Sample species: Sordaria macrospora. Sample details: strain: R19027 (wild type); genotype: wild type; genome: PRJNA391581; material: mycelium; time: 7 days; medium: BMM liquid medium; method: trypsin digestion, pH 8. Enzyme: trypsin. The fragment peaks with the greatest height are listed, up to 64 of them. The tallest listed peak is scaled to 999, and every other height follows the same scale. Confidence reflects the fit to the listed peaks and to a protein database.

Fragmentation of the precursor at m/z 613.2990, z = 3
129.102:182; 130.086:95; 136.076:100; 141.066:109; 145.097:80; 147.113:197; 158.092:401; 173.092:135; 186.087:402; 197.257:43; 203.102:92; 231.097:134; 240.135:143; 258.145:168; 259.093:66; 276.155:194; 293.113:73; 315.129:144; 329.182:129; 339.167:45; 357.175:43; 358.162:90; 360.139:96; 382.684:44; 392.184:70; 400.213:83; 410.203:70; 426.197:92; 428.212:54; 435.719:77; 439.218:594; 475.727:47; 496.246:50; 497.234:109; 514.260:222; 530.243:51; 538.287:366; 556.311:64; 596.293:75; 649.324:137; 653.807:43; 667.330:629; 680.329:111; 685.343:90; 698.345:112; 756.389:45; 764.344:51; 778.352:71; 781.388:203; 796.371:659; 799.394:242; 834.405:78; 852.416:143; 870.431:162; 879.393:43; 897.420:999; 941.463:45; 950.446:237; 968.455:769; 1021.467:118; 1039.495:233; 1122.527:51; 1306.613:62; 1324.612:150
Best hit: NAEKAPSTAATEEVYEK
Confidence: 99%
Modifications: none
Molecular formula: C78H124N20O31
Monoisotopic mass: 1836.8741 Da
Precursor error: +0.6 ppm
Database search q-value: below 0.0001
Taxon: Sordaria macrospora
Fragment annotation:
129.102:182 [y(1)-18]; 130.086:95 [y(1)-17]; 136.076:100 [Imm-Y]; 141.066:109 [?]; 145.097:80 [int(TA-28)]; 147.113:197 [y(1)]; 158.092:401 [a(2)]; 173.092:135 [int(TA)]; 186.087:402 [b(2)]; 197.257:43 [?]; 203.102:92 [int(TE-28)]; 231.097:134 [int(TE)]; 240.135:143 [?]; 258.145:168 [y(2)-18]; 259.093:66 [int(EE)]; 276.155:194 [y(2)]; 293.113:73 [int(YE)]; 315.129:144 [b(3)]; 329.182:129 [int(AEK)]; 339.167:45 [?]; 357.175:43 [int(APST)]; 358.162:90 [int(EEV)]; 360.139:96 [int(TEE)]; 382.684:44 [?]; 392.184:70 [int(EVY)]; 400.213:83 [?]; 410.203:70 [?]; 426.197:92 [b(4)-17]; 428.212:54 [int(PSTAA)]; 435.719:77 [b(9)^2]; 439.218:594 [y(3)]; 475.727:47 [y(8)-18^2]; 496.246:50 [b(5)-18]; 497.234:109 [b(5)-17]; 514.260:222 [b(5)]; 530.243:51 [?]; 538.287:366 [y(4)]; 556.311:64 [?]; 596.293:75 [?]; 649.324:137 [y(5)-18]; 653.807:43 [y(12)-18^2]; 667.330:629 [y(5)]; 680.329:111 [b(7)-18]; 685.343:90 [?]; 698.345:112 [b(7)]; 756.389:45 [?]; 764.344:51 [?]; 778.352:71 [?]; 781.388:203 [b(8)-18]; 796.371:659 [y(6)]; 799.394:242 [b(8)]; 834.405:78 [?]; 852.416:143 [b(9)-18]; 870.431:162 [b(9)]; 879.393:43 [?]; 897.420:999 [y(7)]; 941.463:45 [b(10)]; 950.446:237 [y(8)-18]; 968.455:769 [y(8)]; 1021.467:118 [?]; 1039.495:233 [y(9)]; 1122.527:51 [y(10)-18]; 1306.613:62 [y(12)-18]; 1324.612:150 [?]